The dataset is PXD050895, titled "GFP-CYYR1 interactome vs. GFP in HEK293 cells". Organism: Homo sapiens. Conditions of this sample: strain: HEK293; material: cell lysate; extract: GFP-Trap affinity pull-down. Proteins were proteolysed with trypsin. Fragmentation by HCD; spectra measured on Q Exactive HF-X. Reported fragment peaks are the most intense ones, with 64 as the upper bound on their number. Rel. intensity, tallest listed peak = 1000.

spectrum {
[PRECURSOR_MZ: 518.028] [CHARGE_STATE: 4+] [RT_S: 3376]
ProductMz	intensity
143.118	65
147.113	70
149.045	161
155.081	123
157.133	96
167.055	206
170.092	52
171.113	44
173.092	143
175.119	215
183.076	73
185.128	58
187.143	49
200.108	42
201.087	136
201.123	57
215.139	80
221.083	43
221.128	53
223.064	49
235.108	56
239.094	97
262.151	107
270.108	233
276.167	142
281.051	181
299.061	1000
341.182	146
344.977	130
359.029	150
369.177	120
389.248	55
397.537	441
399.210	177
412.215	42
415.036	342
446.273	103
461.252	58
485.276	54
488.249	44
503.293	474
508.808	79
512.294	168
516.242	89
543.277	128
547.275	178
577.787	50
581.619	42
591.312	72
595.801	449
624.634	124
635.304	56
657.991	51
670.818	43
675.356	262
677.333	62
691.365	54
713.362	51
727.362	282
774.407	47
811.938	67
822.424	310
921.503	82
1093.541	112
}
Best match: LADFGALHRAEASGGLGGLTR
Match confidence: secure
Modified residues: none
Formula: C89H145N29O28
Theoretical neutral mass: 2068.0814 Da
Share of listed intensity explained: 20%
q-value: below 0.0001
Source protein: Threonine--tRNA ligase, mitochondrial (TARS2, Q9BW92)
Protein's organism: Homo sapiens
Observed mass: 2068.083 Da
Fragment ions: y1 = 175.119; y2 = 276.167; y3 = 389.248; y4 = 446.273; y5 = 503.293; y14 2+ = 691.365; y14 3+ = 461.252; y17 2+ = 811.938; b2 = 185.128; b11 2+ = 591.312; b15 2+ = 727.362; y5-H2O = 485.276; a2 = 157.133